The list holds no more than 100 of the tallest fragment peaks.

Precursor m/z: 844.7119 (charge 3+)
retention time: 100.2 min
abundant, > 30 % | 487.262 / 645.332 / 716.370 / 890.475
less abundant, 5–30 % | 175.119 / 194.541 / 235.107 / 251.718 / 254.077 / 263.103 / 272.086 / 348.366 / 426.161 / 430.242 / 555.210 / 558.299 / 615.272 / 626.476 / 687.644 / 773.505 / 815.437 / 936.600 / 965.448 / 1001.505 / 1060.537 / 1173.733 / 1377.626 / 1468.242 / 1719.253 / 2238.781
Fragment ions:
* 175.119 = y1 +R
* 430.242 = y4 +PSA
* 487.262 = y5 +G
* 558.299 = y6 +A
* 645.332 = y7 +S
* 716.370 = y8 +A
* 815.437 = y9 +V
* 1060.537 = y12 +GST
* 272.086 = b3-H2O
Peptide call: DSSLTEMSASSMSSAGSTVASAGPSAR (0.90)
Mods: none | Theoretical neutral mass: 2531.1116 Da | Explained intensity: 51% | Cleavages seen: 8 of 26 | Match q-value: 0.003 | From protein: Serine/threonine-protein kinase MARK1 (Mark1, Q8VHJ5) | Organism: Mus musculus | Measured neutral mass: 2531.114 Da | Order not shown by the fragments: D1-A15, G16-T18, P24-A26

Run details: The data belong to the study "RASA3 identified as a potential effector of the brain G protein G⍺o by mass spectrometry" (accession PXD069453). The origin of the sample is Mus musculus. Recorded for this sample: material: whole brain lysate immunoprecipitate; treatment: control IgG IP; extract: gel plug in-gel tryptic digest. Protease for the digest: trypsin. Instrument: Q Exactive Plus, HCD.